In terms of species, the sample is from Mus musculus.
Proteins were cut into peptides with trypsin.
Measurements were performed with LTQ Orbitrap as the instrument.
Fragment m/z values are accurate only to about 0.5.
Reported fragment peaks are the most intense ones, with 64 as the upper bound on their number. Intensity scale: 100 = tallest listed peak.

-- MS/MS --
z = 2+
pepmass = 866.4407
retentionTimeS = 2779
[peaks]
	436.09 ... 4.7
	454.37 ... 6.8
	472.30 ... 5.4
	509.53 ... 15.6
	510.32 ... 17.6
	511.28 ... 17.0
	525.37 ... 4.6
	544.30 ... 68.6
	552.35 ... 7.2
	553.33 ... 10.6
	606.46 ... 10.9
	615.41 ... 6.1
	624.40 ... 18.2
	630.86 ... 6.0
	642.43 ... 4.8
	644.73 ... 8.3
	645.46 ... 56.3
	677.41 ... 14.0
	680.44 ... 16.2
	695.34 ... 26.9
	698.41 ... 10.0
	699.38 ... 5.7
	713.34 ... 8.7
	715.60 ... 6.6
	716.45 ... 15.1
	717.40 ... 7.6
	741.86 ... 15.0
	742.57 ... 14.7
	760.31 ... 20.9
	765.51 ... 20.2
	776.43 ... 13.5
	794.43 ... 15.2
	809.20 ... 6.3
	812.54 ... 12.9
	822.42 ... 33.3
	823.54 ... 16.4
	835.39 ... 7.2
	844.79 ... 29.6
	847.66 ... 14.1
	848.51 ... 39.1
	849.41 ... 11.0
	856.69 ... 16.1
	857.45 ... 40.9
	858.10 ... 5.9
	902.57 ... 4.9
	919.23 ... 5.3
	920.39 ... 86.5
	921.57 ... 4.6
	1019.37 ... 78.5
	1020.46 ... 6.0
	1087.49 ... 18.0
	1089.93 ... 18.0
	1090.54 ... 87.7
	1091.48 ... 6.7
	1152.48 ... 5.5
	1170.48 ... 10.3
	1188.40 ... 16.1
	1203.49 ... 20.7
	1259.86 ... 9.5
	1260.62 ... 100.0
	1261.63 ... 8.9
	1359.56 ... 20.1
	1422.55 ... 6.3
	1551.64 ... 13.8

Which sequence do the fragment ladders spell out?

Precursor m/z = 866.4407, charge = 2+, neutral mass = 1730.867 Da.

y series, reading in from the C-terminus, initial value water plus a proton (19.018):
y 544.30: +525.28 = residues not identified by this step
y 645.46: +101.16 = T
y 760.31: +114.85 = D
y 920.39: +160.08 = C(+57.02)
y 1019.37: +98.98 = V
y 1090.54: +71.17 = A
y 1203.49: +112.95 = L/I
y 1260.62: +57.13 = G
y 1359.56: +98.94 = V
Whole peptide (MH+) minus the last y ion: 372.31 = perhaps W + W

b ladder as read from the N-terminus, with a proton (1.007) as the base:
b 472.30: +471.29 = residues not identified by this step
b 642.43: +170.13 = a gap that could be A + V, or G + L/I
b 713.34: +70.91 = A
b 812.54: +99.20 = V
b 1087.49: +274.95 = a gap that could be C(+57.02) + D, or F + K/Q, or K/Q + M(+15.99)
b 1188.40: +100.91 = T
b 1422.55: +234.15 = a gap that could be A + Y, or F + S, or H + P, or M(+15.99) + S
b 1551.64: +129.09 = E
End of the b ladder to MH+ - H2O: 162.22 = residues not identified by this step

These steps get as far as {372.31}VGLAVC[+57.0215]DT{234.15}E{162.22}, leaving the gaps open. I and L are not distinguished.

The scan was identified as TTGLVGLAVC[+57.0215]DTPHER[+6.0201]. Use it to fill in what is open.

372.31 = TTGL (calculated 372.201)
234.15 = PH (calculated 234.112)
162.22 = R[+6.0201] (calculated 162.121)
Peptide mass: 1730.872 Da (calculated).

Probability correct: 99%
Peak assignments:
454.37 → b5-H2O
472.30 → b5
510.32 → y8^2
544.30 → y4
624.40 → b7-H2O
630.86 → y11^2
642.43 → b7
645.46 → y5
680.44 → y12^2
695.34 → b8-H2O
713.34 → b8
760.31 → y6
765.51 → y14^2
776.43 → b15^2
794.43 → b9-H2O
812.54 → b9
857.45 → prec-H2O^2
920.39 → y7
921.57 → y7 13C
1019.37 → y8
1020.46 → y8 13C
1087.49 → b11
1090.54 → y9
1091.48 → y9 13C
1170.48 → b12-H2O
1188.40 → b12
1203.49 → y10
1260.62 → y11
1261.63 → y11 13C
1359.56 → y12
1422.55 → b14
1551.64 → b15